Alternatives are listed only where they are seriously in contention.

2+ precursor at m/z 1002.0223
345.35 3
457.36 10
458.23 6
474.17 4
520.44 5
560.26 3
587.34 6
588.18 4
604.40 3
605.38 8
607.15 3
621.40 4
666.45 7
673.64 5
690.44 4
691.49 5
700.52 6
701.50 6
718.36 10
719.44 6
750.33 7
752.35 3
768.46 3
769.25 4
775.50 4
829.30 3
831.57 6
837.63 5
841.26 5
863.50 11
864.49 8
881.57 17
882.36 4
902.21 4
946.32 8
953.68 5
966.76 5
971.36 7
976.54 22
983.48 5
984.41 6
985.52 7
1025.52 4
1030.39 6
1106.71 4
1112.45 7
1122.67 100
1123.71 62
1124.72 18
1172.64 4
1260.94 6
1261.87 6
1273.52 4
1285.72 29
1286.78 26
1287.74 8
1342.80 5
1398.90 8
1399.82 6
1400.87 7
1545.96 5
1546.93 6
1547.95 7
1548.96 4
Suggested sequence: LSQEFLYPH(+57.02)LNFPNVK
Reliability: 90%
Lower-ranked matches: none in contention
Calculated mass: 2002.0312 Da
Precursor mass error: -0.6 ppm
Matched intensity: 50%
Bond coverage: 8 of 15
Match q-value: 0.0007
From protein: Transcription regulatory protein SNF12 (SNF12, P53628)
Residues: 108-123
Matched peaks:
345.35 3 none
457.36 10 y4
458.23 6 none
474.17 4 none
520.44 5 none
560.26 3 none
587.34 6 none
588.18 4 none
604.40 3 y5
605.38 8 b5
607.15 3 none
621.40 4 none
666.45 7 none
673.64 5 none
690.44 4 a6
691.49 5 none
700.52 6 none
701.50 6 none
718.36 10 y6 or b6
719.44 6 none
750.33 7 none
752.35 3 none
768.46 3 none
769.25 4 none
775.50 4 none
829.30 3 none
831.57 6 y7
837.63 5 none
841.26 5 none
863.50 11 b7-H2O
864.49 8 none
881.57 17 b7
882.36 4 none
902.21 4 y14++
946.32 8 none
953.68 5 none
966.76 5 none
971.36 7 none
976.54 22 none
983.48 5 none
984.41 6 none
985.52 7 none
1025.52 4 y8
1030.39 6 none
1106.71 4 none
1112.45 7 none
1122.67 100 y9
1123.71 62 y9 isotope
1124.72 18 none
1172.64 4 b9
1260.94 6 none
1261.87 6 none
1273.52 4 none
1285.72 29 y10 or b10
1286.78 26 none
1287.74 8 none
1342.80 5 none
1398.90 8 y11
1399.82 6 none
1400.87 7 none
1545.96 5 y12
1546.93 6 b12
1547.95 7 b12 isotope
1548.96 4 none

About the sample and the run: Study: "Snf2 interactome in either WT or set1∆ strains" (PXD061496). The sample under study is from Saccharomyces cerevisiae. Peptides were generated by digestion with trypsin. The measurements were made on Orbitrap Fusion. Low-resolution MS/MS; allow 0.5 m/z on fragment masses.